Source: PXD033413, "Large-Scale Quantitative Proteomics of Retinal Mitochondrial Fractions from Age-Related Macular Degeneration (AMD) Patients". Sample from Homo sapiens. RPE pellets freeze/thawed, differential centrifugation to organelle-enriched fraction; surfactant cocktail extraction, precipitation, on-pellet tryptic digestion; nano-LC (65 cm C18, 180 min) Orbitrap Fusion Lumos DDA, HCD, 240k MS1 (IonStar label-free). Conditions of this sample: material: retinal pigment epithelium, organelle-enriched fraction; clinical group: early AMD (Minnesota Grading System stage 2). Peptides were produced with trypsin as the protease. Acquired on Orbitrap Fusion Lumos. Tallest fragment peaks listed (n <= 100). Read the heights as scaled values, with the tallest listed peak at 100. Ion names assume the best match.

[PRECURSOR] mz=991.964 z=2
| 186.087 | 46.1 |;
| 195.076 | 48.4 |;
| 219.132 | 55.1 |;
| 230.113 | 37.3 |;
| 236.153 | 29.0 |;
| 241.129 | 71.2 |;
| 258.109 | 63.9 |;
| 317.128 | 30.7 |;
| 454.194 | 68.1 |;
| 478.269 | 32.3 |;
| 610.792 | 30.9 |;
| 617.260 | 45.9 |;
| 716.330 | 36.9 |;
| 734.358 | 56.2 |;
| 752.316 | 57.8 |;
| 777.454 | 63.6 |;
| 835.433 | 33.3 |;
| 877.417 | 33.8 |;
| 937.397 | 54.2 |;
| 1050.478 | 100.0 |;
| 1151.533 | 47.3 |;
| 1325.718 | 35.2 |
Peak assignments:
  1050.478 b11
  752.316 b8
  219.132 y2
  937.397 b10
  1151.533 b12
  186.087 b3
  317.128 b4
Top hit: GAGMP[Oxidation]GQHGQITQQELDTV
Confidence: 85%
Mods: oxidation on P5 | Monoisotopic mass: 1981.9164 Da | Share of listed intensity explained: 36% | Cleavages seen: 7 of 18 | Taxon: Homo sapiens | Residues whose order the peaks leave open: G1-G3, P5-H8, G9-Q10, Q13-D17, T18-V19